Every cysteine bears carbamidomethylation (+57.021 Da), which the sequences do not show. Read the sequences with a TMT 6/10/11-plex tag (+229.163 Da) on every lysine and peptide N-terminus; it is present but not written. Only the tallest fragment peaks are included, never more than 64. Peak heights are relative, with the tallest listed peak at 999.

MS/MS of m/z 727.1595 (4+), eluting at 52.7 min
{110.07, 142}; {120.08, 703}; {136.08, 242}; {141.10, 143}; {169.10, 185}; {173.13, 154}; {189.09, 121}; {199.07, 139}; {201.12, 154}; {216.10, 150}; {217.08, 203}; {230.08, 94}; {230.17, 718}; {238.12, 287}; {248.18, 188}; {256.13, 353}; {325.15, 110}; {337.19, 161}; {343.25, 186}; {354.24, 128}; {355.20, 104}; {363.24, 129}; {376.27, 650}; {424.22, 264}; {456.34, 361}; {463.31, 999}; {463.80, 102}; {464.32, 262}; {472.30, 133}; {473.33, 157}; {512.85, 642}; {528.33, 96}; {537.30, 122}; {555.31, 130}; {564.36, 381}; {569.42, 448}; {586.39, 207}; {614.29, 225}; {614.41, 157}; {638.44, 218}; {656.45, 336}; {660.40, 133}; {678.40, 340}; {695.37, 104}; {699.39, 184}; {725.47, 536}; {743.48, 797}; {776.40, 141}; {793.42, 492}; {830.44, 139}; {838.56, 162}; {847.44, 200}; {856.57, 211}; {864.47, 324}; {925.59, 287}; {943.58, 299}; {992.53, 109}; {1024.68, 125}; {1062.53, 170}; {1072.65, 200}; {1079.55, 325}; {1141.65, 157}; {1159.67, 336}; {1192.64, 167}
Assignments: {"y2+": 463.31, "b5+": 743.48, "cleaved tag": 230.17, "y1+": 376.27, "b5-H2O+": 725.47, "y5+": 793.42, "b3+": 569.42, "y3+": 564.36, "b2+": 456.34, "int(SPA)": 256.13, "y4+": 678.40, "b9+": 1159.67, "b4+": 656.45, "y8+": 1079.55, "y6+": 864.47, "b7-H2O+": 925.59, "int(SPA-H2O)": 238.12, "y6-NH3++": 424.22, "b4-H2O+": 638.44, "b6+": 856.57, "int(SE)": 217.08, "y6-NH3+": 847.44, "b8+": 1072.65, "b1+": 343.25, "int(PA)": 169.10, "y8-NH3+": 1062.53, "y9+": 1192.64, "b6-H2O+": 838.56, "b9-H2O+": 1141.65, "int(IS)": 201.12, "int(IS-CO)": 173.13, "int(SQ)": 216.10, "int(PA-CO)": 141.10, "y5-NH3+": 776.40, "int(SE-H2O)": 199.07, "y4-H2O+": 660.40, "int(PASVSI)": 555.31, "int(TS)": 189.09, "y7+": 992.53, "int(PASV)": 355.20, "int(DN)": 230.08}
Match: LLISSLSESPASVSILSQADNTSK
Conf.: high, 99%
Modified residues: only the fixed ones; Calculated monoisotopic mass: 2904.6061 Da; Intensity explained: 71%; Backbone bonds with an ion: 17 of 23; Source protein: IgGFc-binding protein (FCGBP, Q9Y6R7); Location: 55-78; Species: Homo sapiens; Observed mass: 2904.609 Da

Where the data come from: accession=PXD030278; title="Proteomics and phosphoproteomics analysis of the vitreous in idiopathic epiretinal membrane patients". Organism(s): Homo sapiens. Recorded for this sample: material: vitreous humor. Digestion: trypsin. The peptide ions were fragmented by HCD; the mass spectrometer was Orbitrap Exploris 480.